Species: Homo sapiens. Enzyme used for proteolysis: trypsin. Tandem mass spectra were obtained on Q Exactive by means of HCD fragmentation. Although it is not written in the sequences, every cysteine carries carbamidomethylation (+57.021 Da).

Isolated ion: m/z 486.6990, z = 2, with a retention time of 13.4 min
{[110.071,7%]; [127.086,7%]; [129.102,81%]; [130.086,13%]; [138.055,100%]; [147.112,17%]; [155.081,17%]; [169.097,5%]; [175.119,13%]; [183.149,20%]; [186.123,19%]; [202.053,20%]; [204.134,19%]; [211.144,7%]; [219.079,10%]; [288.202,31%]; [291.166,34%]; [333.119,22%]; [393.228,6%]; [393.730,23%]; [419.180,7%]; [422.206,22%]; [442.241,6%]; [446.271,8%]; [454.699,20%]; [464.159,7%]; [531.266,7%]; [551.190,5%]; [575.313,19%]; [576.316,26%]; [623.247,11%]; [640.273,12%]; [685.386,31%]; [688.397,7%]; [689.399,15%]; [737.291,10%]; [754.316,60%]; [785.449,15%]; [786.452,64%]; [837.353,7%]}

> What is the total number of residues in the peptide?
Length: 8 residues.

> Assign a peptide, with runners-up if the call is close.
AM(ox)NW(diox)MSGK
Probability correct: 90%
Lower-ranked matches: nothing close

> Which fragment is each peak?
147.112 [y1+]; 204.134 [y2+]; 291.166 [y3+]; 422.206 [y4+]; 640.273 [y5+]; 754.316 [y6+]; 219.079 [b2+]; 333.119 [b3+]; 551.190 [b4+]; 129.102 [y1-H2O+]; 130.086 [y1-NH3+]; 186.123 [y2-H2O+]; 623.247 [y5-NH3+]; 737.291 [y6-NH3+]; 837.353 [y7-CH4SO+]; 155.081 [b2-CH4SO+]; 454.699 [parent-CH4SO++]; 464.159 [int. NW(diox)M]

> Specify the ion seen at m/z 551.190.
m/z 551.190 corresponds to b4+, i.e. the first 4 residues (AMNW), charge 1+.

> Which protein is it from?
ATP-dependent 6-phosphofructokinase, muscle type (PFKM, P08237), residues 683 to 690.